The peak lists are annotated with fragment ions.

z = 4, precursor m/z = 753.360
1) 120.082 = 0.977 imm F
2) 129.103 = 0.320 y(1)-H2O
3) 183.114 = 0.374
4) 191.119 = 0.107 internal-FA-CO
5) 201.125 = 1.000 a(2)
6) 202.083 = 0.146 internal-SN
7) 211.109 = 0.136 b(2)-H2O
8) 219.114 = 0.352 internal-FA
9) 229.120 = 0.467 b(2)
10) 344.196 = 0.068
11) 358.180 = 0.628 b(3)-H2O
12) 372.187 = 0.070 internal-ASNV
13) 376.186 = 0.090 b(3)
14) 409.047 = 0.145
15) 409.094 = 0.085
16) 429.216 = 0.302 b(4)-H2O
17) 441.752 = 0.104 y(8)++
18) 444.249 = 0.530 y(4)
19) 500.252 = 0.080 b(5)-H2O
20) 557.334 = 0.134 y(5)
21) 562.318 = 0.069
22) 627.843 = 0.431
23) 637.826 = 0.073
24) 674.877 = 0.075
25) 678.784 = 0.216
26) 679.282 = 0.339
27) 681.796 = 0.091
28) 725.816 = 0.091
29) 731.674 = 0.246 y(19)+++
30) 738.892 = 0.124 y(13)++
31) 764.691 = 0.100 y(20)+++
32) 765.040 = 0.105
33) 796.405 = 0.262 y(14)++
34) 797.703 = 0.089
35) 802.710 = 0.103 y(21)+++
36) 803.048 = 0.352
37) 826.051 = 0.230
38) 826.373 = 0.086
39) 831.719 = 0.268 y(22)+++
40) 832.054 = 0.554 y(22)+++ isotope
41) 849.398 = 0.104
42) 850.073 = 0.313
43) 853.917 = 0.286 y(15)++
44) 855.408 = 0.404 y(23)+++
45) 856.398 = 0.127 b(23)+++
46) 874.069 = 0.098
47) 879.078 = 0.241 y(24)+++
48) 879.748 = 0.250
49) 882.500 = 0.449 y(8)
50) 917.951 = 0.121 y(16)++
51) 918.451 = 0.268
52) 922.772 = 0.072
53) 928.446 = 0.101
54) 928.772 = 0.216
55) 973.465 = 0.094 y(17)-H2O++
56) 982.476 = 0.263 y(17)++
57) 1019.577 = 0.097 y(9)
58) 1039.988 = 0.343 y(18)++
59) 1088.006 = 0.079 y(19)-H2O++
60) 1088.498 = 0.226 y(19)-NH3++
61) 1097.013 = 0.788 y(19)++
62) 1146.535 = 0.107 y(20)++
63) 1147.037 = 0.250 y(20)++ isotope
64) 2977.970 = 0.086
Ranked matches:
1. EVFAASNVNDEQDDEAEKHPEVLPAEK | 0.99
Calculated monoisotopic mass: 3009.3840 Da
Bonds covered: 17 of 26
Source protein: RalBP1-associated Eps domain-containing protein 1 (REPS1, Q96D71)
Protein positions: 634-660

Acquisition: Organism: Homo sapiens. Peptide fragmentation: HCD.